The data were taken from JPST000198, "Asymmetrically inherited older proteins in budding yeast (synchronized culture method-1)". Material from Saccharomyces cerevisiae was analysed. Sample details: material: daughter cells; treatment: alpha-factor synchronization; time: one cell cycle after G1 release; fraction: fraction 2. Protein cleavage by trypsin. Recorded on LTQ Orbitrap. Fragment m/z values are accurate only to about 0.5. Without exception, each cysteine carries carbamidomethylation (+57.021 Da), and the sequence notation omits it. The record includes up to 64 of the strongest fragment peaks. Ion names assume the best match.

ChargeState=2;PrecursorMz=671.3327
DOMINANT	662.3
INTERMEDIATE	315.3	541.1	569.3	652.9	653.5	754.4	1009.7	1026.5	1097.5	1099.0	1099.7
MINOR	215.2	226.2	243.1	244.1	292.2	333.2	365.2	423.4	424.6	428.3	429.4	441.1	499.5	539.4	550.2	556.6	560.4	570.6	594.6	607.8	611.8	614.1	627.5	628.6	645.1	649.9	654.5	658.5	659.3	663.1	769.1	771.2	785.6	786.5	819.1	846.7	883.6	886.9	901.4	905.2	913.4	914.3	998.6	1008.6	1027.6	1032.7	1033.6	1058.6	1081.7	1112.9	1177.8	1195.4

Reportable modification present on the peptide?
No, there is none to report.

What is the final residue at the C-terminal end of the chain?
Residue: lysine (K).

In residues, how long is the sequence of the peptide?
The peptide is 11 residues long.

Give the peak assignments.
* 423.4 = y3 +LYK
* 754.4 = y6 +SML
* 1099.7 = y9 +TDE
* 550.2 = y9++
* 243.1 = b2 +LE
* 292.2 = y2-H2O
* 441.1 = b4-H2O
* 901.4 = b8-H2O
* 215.2 = a2
* 662.3 = parent-H2O++

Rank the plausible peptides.
  LETDESMLLYK: very high, 99%

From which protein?
Phosphopantothenate--cysteine ligase CAB2 (CAB2, P40506), residues 282 to 292.

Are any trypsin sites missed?
None were missed.

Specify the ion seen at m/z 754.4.
The ion observed at m/z 754.4 is y6. It represents the last 6 residues (SMLLYK), charge 1+.

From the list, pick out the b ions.
b2.